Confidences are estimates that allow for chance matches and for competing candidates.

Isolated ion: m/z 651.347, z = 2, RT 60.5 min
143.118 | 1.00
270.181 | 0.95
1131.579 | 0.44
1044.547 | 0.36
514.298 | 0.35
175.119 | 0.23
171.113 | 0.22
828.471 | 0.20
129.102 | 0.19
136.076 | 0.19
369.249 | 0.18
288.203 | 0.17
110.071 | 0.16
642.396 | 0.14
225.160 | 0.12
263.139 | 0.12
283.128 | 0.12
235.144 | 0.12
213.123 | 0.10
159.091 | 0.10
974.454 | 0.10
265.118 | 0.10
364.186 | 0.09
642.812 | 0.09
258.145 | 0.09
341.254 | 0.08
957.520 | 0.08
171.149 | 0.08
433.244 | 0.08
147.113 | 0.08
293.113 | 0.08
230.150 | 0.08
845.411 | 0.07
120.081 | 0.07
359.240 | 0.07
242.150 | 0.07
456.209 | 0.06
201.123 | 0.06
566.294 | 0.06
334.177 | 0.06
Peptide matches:
#1 [Carbamidomethyl]-LSSEWKPEIR (prob. 0.85)
#2 something unlisted (prob. 0.15)
PTMs: carbamidomethylation on the N-terminus
Intensity explained: 51%
Backbone bonds with an ion: 8 of 9
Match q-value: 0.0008
Order not fixed by the main ion series: P7-E8
Interpreted peaks: y1 = 175.119; y2 = 288.203; y4 = 514.298; y5 = 642.396; y6 = 828.471; y7 = 957.520; y8 = 1044.547; y9 = 1131.579; y9++ = 566.294; b1 = 171.113; b2 = 258.145; b4-H2O = 456.209; a1 = 143.118; a2 = 230.150; imm W = 159.091

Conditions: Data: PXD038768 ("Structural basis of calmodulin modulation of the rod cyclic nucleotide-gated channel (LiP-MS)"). The material is from Bos taurus. Conditions of this sample: material: rod outer segment membranes. Protein digestion was performed with trypsin. MS/MS on Orbitrap Exploris 480, fragmentation by HCD.